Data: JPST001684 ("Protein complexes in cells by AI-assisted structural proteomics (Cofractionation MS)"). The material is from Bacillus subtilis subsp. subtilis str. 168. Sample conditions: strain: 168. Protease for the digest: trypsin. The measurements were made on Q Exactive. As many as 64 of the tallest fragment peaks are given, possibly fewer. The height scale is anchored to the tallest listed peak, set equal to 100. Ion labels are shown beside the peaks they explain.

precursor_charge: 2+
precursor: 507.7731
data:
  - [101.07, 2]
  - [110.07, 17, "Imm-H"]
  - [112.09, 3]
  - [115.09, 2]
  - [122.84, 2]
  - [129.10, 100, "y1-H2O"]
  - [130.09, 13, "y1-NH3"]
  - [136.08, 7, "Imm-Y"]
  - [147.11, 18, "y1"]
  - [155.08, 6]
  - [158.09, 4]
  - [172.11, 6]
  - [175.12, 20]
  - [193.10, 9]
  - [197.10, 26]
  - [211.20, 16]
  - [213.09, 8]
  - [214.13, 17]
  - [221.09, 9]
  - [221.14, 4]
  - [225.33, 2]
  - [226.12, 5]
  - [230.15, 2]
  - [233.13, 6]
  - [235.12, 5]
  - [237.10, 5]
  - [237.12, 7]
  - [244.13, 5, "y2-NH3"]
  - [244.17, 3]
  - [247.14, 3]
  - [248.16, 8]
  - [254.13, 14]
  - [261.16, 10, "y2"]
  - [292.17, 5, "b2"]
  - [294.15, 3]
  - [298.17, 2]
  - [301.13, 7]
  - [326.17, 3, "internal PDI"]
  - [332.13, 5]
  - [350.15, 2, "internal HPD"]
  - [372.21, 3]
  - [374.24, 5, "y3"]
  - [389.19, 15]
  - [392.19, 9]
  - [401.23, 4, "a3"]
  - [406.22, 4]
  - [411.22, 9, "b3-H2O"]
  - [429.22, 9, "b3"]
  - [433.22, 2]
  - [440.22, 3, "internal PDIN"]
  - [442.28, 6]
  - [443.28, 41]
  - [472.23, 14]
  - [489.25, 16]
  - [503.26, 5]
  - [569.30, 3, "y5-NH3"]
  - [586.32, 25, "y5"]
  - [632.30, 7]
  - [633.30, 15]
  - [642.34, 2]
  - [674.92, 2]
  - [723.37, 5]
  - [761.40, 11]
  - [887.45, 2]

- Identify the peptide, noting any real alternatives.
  {"KYHPDINK": "near certain"}

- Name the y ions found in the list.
  y1, y2, y3 and y5.

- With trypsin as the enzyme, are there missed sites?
  After K1; 1 in total.

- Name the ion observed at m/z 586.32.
  The ion y5 accounts for m/z 586.32: the last 5 residues (PDINK), charge 1+.

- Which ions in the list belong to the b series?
  b2 and b3.